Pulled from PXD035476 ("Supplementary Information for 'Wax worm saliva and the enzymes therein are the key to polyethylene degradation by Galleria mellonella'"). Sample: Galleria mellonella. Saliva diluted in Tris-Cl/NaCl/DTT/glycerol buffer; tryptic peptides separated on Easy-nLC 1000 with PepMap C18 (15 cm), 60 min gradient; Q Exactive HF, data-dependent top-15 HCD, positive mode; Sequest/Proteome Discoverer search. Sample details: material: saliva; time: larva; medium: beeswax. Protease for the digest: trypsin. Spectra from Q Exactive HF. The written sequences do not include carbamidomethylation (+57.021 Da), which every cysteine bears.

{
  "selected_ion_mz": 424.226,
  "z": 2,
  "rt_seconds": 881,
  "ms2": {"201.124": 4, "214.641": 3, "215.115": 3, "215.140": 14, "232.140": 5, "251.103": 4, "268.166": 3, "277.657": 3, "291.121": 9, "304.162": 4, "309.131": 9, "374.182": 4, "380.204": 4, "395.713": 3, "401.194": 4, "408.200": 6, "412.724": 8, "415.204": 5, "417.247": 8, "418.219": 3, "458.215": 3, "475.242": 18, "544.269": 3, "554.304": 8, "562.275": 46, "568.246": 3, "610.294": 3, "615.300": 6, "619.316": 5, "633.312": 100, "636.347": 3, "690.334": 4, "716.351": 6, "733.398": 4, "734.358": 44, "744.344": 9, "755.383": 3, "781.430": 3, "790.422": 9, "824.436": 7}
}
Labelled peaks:
y2 +GR	232.140
y3 +W	418.219
y4 +G	475.242
y5 +S	562.275
y6 +A	633.312
y7 +T	734.358
b2 +LT	215.140
y2-17	215.115
y3-17	401.194
y4-17	458.215
y5-18	544.269
y6-18	615.300
y7-18	716.351
b3-18	268.166
Possible identities: {"LTASGWGR": "99%"}
PTMs: none